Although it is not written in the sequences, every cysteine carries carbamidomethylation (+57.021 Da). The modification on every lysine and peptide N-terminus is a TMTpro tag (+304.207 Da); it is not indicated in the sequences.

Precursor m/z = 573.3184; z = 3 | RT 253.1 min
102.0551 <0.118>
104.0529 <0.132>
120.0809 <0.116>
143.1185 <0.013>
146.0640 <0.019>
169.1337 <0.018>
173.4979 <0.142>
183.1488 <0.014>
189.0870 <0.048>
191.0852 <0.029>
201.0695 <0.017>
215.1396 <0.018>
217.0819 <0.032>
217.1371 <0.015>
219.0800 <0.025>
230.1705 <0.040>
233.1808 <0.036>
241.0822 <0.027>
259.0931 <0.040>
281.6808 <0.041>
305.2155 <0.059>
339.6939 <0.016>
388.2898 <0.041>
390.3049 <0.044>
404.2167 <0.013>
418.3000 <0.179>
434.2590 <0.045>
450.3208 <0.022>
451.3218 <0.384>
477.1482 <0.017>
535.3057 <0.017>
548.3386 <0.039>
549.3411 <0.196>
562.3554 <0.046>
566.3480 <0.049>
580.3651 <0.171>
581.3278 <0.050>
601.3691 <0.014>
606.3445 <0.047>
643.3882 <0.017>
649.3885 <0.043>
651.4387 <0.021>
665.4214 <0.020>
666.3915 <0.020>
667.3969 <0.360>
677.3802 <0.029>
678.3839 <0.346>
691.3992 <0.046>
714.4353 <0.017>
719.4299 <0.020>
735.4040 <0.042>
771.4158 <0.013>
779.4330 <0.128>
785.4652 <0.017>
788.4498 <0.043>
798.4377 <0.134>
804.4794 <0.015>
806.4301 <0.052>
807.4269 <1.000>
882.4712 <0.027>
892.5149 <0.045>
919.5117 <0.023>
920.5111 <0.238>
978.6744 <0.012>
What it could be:
  LMEEIMSEK	very strong
Modified residues: only the fixed ones | Molecular formula: C62[13C]14H130N12[15N]4O23S2 | Monoisotopic mass: 1716.9287 Da | Explained intensity: 76% | Bond coverage: 8 of 8 | Protein: Probable ATP-dependent RNA helicase DDX5 (Ddx5, Q61656) | Precursor neutral mass: 1716.933 Da | Order not shown by the fragments: none
Peaks accounted for:
102.0551 <0.118> "imm E"
104.0529 <0.132> "imm M"
120.0809 <0.116> "unassigned"
143.1185 <0.013> "unassigned"
146.0640 <0.019> "unassigned"
169.1337 <0.018> "unassigned"
173.4979 <0.142> "unassigned"
183.1488 <0.014> "unassigned"
189.0870 <0.048> "int. SE-CO"
191.0852 <0.029> "int. MS-CO"
201.0695 <0.017> "int. MS-H2O"
215.1396 <0.018> "unassigned"
217.0819 <0.032> "int. SE"
217.1371 <0.015> "unassigned"
219.0800 <0.025> "int. MS"
230.1705 <0.040> "unassigned"
233.1808 <0.036> "unassigned"
241.0822 <0.027> "int. EE-H2O"
259.0931 <0.040> "int. EE"
281.6808 <0.041> "y2-H2O^2+"
305.2155 <0.059> "tag ion"
339.6939 <0.016> "unassigned"
388.2898 <0.041> "unassigned"
390.3049 <0.044> "a1"
404.2167 <0.013> "unassigned"
418.3000 <0.179> "b1"
434.2590 <0.045> "unassigned"
450.3208 <0.022> "unassigned"
451.3218 <0.384> "y1"
477.1482 <0.017> "unassigned"
535.3057 <0.017> "unassigned"
548.3386 <0.039> "unassigned"
549.3411 <0.196> "b2"
562.3554 <0.046> "y2-H2O"
566.3480 <0.049> "unassigned"
580.3651 <0.171> "y2"
581.3278 <0.050> "unassigned"
601.3691 <0.014> "unassigned"
606.3445 <0.047> "unassigned"
643.3882 <0.017> "unassigned"
649.3885 <0.043> "y3-H2O"
651.4387 <0.021> "unassigned"
665.4214 <0.020> "unassigned"
666.3915 <0.020> "unassigned"
667.3969 <0.360> "y3"
677.3802 <0.029> "unassigned"
678.3839 <0.346> "b3"
691.3992 <0.046> "unassigned"
714.4353 <0.017> "unassigned"
719.4299 <0.020> "unassigned"
735.4040 <0.042> "unassigned"
771.4158 <0.013> "unassigned"
779.4330 <0.128> "a4"
785.4652 <0.017> "unassigned"
788.4498 <0.043> "unassigned"
798.4377 <0.134> "y4"
804.4794 <0.015> "unassigned"
806.4301 <0.052> "unassigned"
807.4269 <1.000> "b4"
882.4712 <0.027> "unassigned"
892.5149 <0.045> "a5"
919.5117 <0.023> "unassigned"
920.5111 <0.238> "b5"
978.6744 <0.012> "unassigned"
Another precursor seems to contribute: LASDIEAAAVQAVR (3+, m/z 573.33): y6 at 643.3882 | b4 at 691.3992 | y8 at 785.4652 | b5 at 804.4794

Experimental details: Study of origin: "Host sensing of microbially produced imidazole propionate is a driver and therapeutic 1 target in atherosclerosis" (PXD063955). Sample species: Mus musculus. Proteins were subjected to digestion with trypsin. MS/MS on Orbitrap Fusion, fragmentation by HCD.